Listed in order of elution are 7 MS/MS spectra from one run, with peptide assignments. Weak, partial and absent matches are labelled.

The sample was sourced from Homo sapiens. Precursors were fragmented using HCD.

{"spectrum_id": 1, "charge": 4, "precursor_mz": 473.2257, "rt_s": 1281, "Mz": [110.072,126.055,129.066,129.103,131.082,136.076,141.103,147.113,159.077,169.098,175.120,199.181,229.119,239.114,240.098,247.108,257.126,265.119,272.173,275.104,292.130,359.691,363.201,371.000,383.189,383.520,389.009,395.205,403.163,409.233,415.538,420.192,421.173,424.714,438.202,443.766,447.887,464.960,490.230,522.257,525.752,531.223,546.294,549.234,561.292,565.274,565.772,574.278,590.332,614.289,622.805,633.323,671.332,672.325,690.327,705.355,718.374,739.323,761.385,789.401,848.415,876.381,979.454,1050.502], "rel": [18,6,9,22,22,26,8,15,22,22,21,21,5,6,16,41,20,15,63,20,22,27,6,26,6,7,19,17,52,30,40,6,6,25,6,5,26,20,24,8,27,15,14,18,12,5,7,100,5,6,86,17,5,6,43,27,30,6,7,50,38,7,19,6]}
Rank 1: QYQ[+0.9840]QPPPAMSQSHHPR, probability 0.45 / QYQQ[+0.9840]PPPAMSQSHHPR, probability 0.40 / Q[+0.9840]YQQPPPAMSQSHHPR, probability 0.10
Protein match: Mitogen-activated protein kinase kinase kinase 13 (MAP3K13, O43283)
What each peak is for the leading candidate: imm H = 110.072; imm Y = 136.076; int PA-CO = 141.103; int PA = 169.098; y1 = 175.120; y2 = 272.173; b2-NH3 = 275.104; b2 = 292.130; y10 3+ = 383.189; y10 3+ M+1 = 383.520; b3-H2O = 403.163; y3 = 409.233; y11 3+ = 415.538; b3 = 421.173; y7 2+ = 424.714; y12 3+ = 447.887; y8 2+ = 490.230; y9 2+ = 525.752; b4-H2O = 531.223; y4 = 546.294; b4 = 549.234; y10-H2O 2+ = 565.274; y10-NH3 2+ = 565.772; y10 2+ = 574.278; y11-NH3 2+ = 614.289; y11 2+ = 622.805; y5 = 633.323; y12 2+ = 671.332; y6 = 761.385; y7 = 848.415; y8 = 979.454; y9 = 1050.502

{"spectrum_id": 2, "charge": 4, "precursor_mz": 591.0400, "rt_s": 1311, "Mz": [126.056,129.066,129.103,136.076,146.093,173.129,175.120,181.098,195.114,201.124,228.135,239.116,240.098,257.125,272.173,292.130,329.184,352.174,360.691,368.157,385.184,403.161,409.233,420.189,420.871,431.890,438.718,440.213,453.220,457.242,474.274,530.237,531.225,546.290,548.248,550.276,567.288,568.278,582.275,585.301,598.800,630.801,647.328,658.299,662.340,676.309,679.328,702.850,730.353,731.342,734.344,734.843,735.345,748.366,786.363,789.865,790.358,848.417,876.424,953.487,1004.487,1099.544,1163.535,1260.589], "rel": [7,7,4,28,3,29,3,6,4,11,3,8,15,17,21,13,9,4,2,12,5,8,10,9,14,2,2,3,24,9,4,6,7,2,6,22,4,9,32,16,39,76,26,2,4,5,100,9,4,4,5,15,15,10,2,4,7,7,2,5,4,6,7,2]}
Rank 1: SLQQQYQQPPPAM[+15.9949]SQSHHPR, probability 0.99
Molecular formula: C100H153N33O32S
Monoisotopic mass: 2360.1080 Da
Precursor mass error: +9.7 ppm
Protein match: Mitogen-activated protein kinase kinase kinase 13 (MAP3K13, O43283)
What each peak is: imm Y = 136.076; a2 = 173.129; y1 = 175.120; int PP = 195.114; b2 = 201.124; int QQ = 257.125; y2 = 272.173; int QY = 292.130; b3 = 329.184; int QQQ = 385.184; y3 = 409.233; int QQY = 420.189; y11 3+ = 420.871; b4-NH3 = 440.213; y12 3+ = 453.220; b4 = 457.242; int PAM[+15.9949]SQ = 531.225; y4 = 546.290; int QQQY = 548.248; y10-CH4SO 2+ = 550.276; b5-H2O = 567.288; b5-NH3 = 568.278; y10 2+ = 582.275; b5 = 585.301; y11-CH4SO 2+ = 598.800; y11 2+ = 630.801; y12-CH4SO 2+ = 647.328; y12 2+ = 679.328; b6-H2O = 730.353; b6-NH3 = 731.342; y13-NH3 2+ = 734.843; y13-NH3 2+ M+1 = 735.345; b6 = 748.366; y7 = 848.417; b7 = 876.424; b8 = 1004.487; y10-CH4SO = 1099.544; y10 = 1163.535; y11 = 1260.589

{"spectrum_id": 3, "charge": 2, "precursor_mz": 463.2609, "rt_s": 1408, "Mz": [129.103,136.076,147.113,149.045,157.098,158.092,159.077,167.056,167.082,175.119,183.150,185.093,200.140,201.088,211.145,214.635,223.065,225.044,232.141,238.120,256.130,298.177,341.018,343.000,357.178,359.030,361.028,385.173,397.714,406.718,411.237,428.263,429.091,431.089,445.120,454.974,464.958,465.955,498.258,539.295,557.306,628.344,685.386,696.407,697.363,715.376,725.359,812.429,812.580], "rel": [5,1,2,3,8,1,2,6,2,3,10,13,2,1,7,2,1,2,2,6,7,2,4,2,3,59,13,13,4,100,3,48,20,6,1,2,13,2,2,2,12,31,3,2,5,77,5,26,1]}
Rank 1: IPSAEPVGR, probability 0.99
Molecular formula: C40H68N12O13
Monoisotopic mass: 924.5029 Da
Precursor mass error: +4.7 ppm
Protein match: Mitogen-activated protein kinase kinase kinase 13 (MAP3K13, O43283)
What each peak is: int VG-CO = 129.103; int VG = 157.098; y1-NH3 = 158.092; int SA = 159.077; int PS-H2O = 167.082; y1 = 175.119; a2 = 183.150; int PS = 185.093; int AE = 201.088; b2 = 211.145; y4 2+ = 214.635; y2 = 232.141; int PSA-H2O = 238.120; int PSA = 256.130; b3 = 298.177; int PSAE = 385.173; y8-H2O 2+ = 397.714; y8 2+ = 406.718; y4-NH3 = 411.237; y4 = 428.263; b5 = 498.258; y5-H2O = 539.295; y5 = 557.306; y6 = 628.344; y7-H2O = 697.363; y7 = 715.376; y8 = 812.429

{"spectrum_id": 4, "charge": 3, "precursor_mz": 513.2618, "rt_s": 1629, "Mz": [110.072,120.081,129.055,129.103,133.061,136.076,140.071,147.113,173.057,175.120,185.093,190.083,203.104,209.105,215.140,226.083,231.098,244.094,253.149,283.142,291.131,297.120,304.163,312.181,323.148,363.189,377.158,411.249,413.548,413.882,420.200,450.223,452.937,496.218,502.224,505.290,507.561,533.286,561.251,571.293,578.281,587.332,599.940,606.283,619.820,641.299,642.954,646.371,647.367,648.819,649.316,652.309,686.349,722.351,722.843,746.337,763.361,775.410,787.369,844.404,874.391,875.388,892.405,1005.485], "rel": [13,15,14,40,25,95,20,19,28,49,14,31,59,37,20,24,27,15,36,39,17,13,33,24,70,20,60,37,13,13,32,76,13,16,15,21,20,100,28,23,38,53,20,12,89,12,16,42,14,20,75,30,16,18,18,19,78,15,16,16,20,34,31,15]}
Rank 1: AHNPLLENAQSSEK, probability 0.99
Molecular formula: C64H104N20O24
Monoisotopic mass: 1536.7532 Da
Precursor mass error: +6.7 ppm
Protein match: Mitogen-activated protein kinase kinase kinase 13 (MAP3K13, O43283)
What each peak is: imm H = 110.072; y1-H2O = 129.103; y1 = 147.113; b2 = 209.105; b3 = 323.148; y3 = 363.189; b4 = 420.200; y4 = 450.223; a5 = 505.290; b5 = 533.286; y5-NH3 = 561.251; y5 = 578.281; b6 = 646.371; y6 = 649.316; y7-NH3 = 746.337; y7 = 763.361; b7 = 775.410; y8-H2O = 874.391; y8-NH3 = 875.388; y8 = 892.405; y9 = 1005.485

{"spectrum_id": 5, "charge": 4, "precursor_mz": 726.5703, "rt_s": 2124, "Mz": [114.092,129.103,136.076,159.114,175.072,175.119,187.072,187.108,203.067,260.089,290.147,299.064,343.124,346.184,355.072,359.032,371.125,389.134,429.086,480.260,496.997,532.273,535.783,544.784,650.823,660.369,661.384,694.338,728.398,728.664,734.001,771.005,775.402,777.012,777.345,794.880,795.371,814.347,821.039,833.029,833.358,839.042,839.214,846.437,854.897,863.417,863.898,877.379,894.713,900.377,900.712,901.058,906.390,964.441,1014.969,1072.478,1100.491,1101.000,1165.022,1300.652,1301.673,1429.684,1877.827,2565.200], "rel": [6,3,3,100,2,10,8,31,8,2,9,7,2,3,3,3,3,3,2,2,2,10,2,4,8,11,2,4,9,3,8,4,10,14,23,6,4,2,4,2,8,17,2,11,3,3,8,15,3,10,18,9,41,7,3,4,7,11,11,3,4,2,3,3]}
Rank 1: SVSDGEEGNTSDHSNSPDELADKLEDR, probability 0.99
Molecular formula: C114H179N35O54
Monoisotopic mass: 2902.2337 Da
Precursor mass error: +6.3 ppm
Protein match: Mitogen-activated protein kinase kinase kinase 13 (MAP3K13, O43283)
What each peak is: a2 = 159.114; int SD-CO = 175.072; y1 = 175.119; int GE = 187.072; b2 = 187.108; int SD = 203.067; int SDG = 260.089; y2 = 290.147; int SDGE = 389.134; y8 2+ = 480.260; y4 = 532.273; y9-H2O 2+ = 535.783; y9 2+ = 544.784; y11 2+ = 650.823; y5 = 660.369; y12 2+ = 694.338; y20 3+ = 734.001; y6 = 775.402; y21 3+ = 777.012; y21 3+ M+1 = 777.345; y14 2+ = 794.880; y23 3+ = 839.042; y7 = 846.437; y15-NH3 2+ = 854.897; y15 2+ = 863.417; y24 3+ = 877.379; y25 3+ = 906.390; y17 2+ = 964.441; y18 2+ = 1014.969; y20 2+ = 1100.491; y20 2+ M+1 = 1101.000; y21 2+ = 1165.022; y11 = 1300.652

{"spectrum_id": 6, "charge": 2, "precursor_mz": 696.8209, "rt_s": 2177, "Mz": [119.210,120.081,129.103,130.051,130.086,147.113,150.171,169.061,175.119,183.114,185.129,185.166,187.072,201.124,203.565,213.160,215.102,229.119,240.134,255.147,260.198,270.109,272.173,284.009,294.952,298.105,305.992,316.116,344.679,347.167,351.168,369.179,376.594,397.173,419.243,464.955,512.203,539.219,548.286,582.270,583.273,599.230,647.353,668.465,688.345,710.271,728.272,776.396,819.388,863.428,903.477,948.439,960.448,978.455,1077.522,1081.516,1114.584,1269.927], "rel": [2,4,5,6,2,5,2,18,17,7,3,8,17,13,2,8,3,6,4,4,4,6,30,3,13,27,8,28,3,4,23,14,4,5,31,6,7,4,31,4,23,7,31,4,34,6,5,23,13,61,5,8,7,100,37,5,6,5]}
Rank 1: EGEVDSEVEFPR, probability 0.99
Molecular formula: C59H89N15O24
Monoisotopic mass: 1391.6205 Da
Precursor mass error: +4.8 ppm
Protein match: Mitogen-activated protein kinase kinase kinase 13 (MAP3K13, O43283)
What each peak is: imm F = 120.081; b2-H2O = 169.061; y1 = 175.119; b2 = 187.072; int EV-CO = 201.124; int VD = 215.102; int EV = 229.119; y2-NH3 = 255.147; y2 = 272.173; b3-H2O = 298.105; b3 = 316.116; b4-H2O = 397.173; y3 = 419.243; b5-H2O = 512.203; y4 = 548.286; b6-H2O = 599.230; y5 = 647.353; b7-H2O = 728.272; y6 = 776.396; y7 = 863.428; y8-H2O = 960.448; y8 = 978.455; y9 = 1077.522

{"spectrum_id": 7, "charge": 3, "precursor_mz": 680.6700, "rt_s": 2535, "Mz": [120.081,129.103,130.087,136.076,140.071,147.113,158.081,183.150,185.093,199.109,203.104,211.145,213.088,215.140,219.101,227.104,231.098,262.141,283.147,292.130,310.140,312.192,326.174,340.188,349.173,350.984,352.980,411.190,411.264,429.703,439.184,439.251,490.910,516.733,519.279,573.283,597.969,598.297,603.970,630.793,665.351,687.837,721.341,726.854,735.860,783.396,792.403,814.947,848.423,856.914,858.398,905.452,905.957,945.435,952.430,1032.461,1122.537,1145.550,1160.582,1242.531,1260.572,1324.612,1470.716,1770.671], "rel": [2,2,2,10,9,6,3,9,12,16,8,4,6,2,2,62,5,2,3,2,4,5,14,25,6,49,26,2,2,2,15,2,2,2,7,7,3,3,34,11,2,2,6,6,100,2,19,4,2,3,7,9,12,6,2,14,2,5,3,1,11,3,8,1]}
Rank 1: Q[+0.9840]TPEIPIDISSHSDGLSDK, probability 0.99
Molecular formula: C86H138N22O35
Monoisotopic mass: 2038.9695 Da
Precursor mass error: +9.1 ppm
Protein match: Mitogen-activated protein kinase kinase kinase 13 (MAP3K13, O43283)
What each peak is: y1-H2O = 129.103; y1-NH3 = 130.087; y1 = 147.113; int IP-CO = 183.150; int TP = 199.109; a2 = 203.104; int IP = 211.145; b2-H2O = 213.088; int PE = 227.104; b2 = 231.098; y2 = 262.141; b3-H2O = 310.140; int PID = 326.174; int PEI = 340.188; y3 = 349.173; y8 2+ = 429.703; b4-H2O = 439.184; y10 2+ = 516.733; y5 = 519.279; y11 2+ = 573.283; y17 3+ = 603.970; y12 2+ = 630.793; int PEIPID = 665.351; y7 = 721.341; y14-H2O 2+ = 726.854; y14 2+ = 735.860; y15-H2O 2+ = 783.396; y15 2+ = 792.403; y16 2+ = 856.914; y8 = 858.398; y17 2+ = 905.452; y17 2+ M+1 = 905.957; y9 = 945.435; y10 = 1032.461; y11 = 1145.550; y12 = 1260.572; y14 = 1470.716